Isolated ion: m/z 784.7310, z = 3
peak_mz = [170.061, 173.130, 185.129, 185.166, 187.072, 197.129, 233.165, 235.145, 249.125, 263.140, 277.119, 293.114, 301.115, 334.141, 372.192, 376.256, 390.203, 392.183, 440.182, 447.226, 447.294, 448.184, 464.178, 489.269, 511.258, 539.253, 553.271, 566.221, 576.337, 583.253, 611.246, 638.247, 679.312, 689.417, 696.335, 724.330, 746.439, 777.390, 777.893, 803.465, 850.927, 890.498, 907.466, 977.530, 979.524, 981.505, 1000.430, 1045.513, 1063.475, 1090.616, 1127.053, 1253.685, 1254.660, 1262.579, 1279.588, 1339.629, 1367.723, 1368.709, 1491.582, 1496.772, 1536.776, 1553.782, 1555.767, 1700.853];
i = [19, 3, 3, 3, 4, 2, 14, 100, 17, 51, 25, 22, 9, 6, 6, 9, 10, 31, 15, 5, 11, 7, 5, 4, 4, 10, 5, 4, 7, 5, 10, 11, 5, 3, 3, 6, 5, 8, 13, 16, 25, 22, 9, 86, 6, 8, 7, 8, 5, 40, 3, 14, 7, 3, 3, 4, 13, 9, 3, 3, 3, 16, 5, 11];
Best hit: VYEFIFGENYISSGGLEATKK - almost certain
Monoisotopic mass: 2351.1685 Da | Error: +1.1 ppm | Explained intensity: 81% | Taxon: Plasmodium falciparum | Observed mass: 2351.171 Da
Assigned peaks: GE internal (187.07) | a2 (235.15) | EF-CO internal (249.13) | b2 (263.14) | EF internal (277.12) | YE internal (293.11) | GEN internal (301.12) | FGE internal (334.14) | EFI-H2O internal (372.19) | y3 (376.26) | EFI internal (390.20) | b3 (392.18) | YEF internal (440.18) | IFGE internal (447.23) | y4 (447.29) | FGEN internal (448.18) | GENY internal (464.18) | y10 2+ (489.27) | a4 (511.26) | b4 (539.25) | YEFI internal (553.27) | y5 (576.34) | y6 (689.42) | y7 (746.44) | y15 2+ (777.39) | y15 2+ iso1 (777.89) | y8 (803.47) | y16 2+ (850.93) | y9 (890.50) | y17 2+ (907.47) | y10 (977.53) | y11 (1090.62) | y20 2+ (1127.05) | y12 (1253.69) | b10 (1262.58) | y13 (1367.72) | y14 (1496.77) | y15-NH3 (1536.78) | y15 (1553.78) | y16 (1700.85)

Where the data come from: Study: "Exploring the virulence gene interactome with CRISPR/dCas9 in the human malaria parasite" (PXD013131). The sample analysed here came from Plasmodium falciparum 3D7. Sample details: strain: 3D7. Proteolytic enzyme: trypsin. Fragment spectra were generated by HCD and measured on Q Exactive HF-X.